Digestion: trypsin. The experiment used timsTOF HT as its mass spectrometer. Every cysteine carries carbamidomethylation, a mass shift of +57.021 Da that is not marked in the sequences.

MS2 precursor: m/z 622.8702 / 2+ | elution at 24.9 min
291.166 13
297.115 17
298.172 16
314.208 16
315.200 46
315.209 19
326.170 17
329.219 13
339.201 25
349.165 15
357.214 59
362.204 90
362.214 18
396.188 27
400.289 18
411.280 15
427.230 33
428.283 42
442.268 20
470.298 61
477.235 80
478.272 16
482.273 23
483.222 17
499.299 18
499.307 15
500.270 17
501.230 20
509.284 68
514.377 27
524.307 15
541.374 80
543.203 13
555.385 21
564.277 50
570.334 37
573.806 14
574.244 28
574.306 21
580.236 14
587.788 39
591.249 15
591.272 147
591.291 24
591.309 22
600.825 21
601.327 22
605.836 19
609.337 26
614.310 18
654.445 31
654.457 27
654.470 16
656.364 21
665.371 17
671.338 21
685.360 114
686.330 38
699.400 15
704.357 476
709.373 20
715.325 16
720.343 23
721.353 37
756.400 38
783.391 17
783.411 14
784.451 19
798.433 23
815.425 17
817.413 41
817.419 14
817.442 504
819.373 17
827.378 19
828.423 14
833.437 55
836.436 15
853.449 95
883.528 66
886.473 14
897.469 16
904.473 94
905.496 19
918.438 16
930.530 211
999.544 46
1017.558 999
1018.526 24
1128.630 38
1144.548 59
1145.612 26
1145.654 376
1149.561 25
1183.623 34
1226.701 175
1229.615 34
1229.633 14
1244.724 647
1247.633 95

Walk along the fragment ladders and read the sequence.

The precursor ion (m/z 622.8702, charge 2+) has a neutral mass of 1243.726 Da.

y ladder, starting at 19.018 for water plus a proton, read from the C-terminus:
y(n) 291.166: +272.148 = an unresolved gap
y(n) 362.204: +71.038 = A
y(n) 477.235: +115.031 = D
y(n) 591.272: +114.037 = N
y(n) 704.357: +113.085 = L/I
y(n) 817.442: +113.085 = L/I
y(n) 930.530: +113.088 = L/I
y(n) 1017.558: +87.028 = S
y(n) 1145.654: +128.096 = K
Delta mass, final y ion to intact peptide (MH+): 99.08 = V

b ladder, read from the N-terminal end, beginning with a proton (1.007):
b(n) 315.200: +314.193 = a gap that could be K + W
b(n) 428.283: +113.083 = L/I
b(n) 541.374: +113.091 = L/I
b(n) 654.457: +113.083 = L/I
b(n) 883.528: +229.071 = a gap that could be D + N

Putting the steps together: VKSLLLNDA{272.148}. This is not a full sequence. L is written for L/I.

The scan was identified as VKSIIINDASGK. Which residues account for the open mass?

SGK weighs 272.148, for the gap of 272.148.
Peptide mass: 1243.714 Da (calculated).

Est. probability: 0.99
Labelled peaks: 291.166 = y3, 362.204 = y4, 477.235 = y5, 591.272 = y6, 704.357 = y7, 817.442 = y8, 930.530 = y9, 1017.558 = y10, 509.284 = y10(2+), 1145.654 = y11, 315.200 = b3, 428.283 = b4, 541.374 = b5, 654.457 = b6, 883.528 = b8, 442.268 = b8(2+), 574.244 = y6-NH3, 999.544 = y10-H2O, 500.270 = y10-H2O(2+), 1128.630 = y11-NH3, 298.172 = b3-NH3, 400.289 = a4, 1244.724 = prec, 314.208 = int. SII, 329.219 = int. KSI